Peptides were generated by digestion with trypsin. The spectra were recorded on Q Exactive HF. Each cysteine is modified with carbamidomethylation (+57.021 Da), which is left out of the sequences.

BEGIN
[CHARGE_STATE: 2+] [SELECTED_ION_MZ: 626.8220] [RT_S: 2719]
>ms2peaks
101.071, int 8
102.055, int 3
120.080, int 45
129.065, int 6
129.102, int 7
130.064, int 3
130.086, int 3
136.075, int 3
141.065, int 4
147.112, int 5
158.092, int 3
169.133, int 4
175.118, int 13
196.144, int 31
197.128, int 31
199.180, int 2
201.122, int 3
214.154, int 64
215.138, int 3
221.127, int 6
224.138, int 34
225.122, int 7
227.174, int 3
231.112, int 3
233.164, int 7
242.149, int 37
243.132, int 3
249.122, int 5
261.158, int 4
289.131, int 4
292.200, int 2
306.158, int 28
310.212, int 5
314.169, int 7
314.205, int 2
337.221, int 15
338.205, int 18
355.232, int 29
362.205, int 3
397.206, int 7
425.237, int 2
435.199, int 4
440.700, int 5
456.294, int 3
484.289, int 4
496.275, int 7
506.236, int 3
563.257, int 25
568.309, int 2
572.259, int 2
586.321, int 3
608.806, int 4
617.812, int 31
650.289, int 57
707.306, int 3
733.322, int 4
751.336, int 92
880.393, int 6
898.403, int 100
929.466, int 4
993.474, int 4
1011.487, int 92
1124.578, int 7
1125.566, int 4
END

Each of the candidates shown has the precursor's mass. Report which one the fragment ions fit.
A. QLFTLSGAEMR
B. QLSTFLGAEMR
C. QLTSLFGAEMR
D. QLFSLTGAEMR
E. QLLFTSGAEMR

E, which is QLLFTSGAEMR. The b and y ion matches total 9 for A, 8 for B, 8 for C, 8 for D and 12 for E.

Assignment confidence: 0.99
Identified fragments: 898.40 y8 | 1011.49 y9 | 751.34 y7 | 214.15 a2 | 650.29 y6 | 120.08 imm. F | 242.15 b2 | 224.14 b2-H2O | 617.81 precursor-H2O²⁺ | 355.23 b3 | 306.16 y2 | 563.26 y5 | 338.21 b3-NH3 | 337.22 b3-H2O | 175.12 y1 | 101.07 a1 | 225.12 b2-NH3 | 1124.58 y10 | 233.16 internal-LF-CO | 129.07 internal-GA | 880.39 y8-H2O | 221.13 internal-FT-CO | 249.12 internal-FT | 440.70 y8-H2O²⁺ | 484.29 b4-H2O | 289.13 y2-NH3 | 733.32 y7-H2O | 261.16 internal-LF | 435.20 y3 | 993.47 y9-H2O | 929.47 b9-H2O | 158.09 y1-NH3 | 227.17 internal-LL | 362.21 internal-LFT | 506.24 y4 | 586.32 b5-NH3 | 102.06 imm. E | 231.11 internal-FT-H2O | 199.18 internal-LL-CO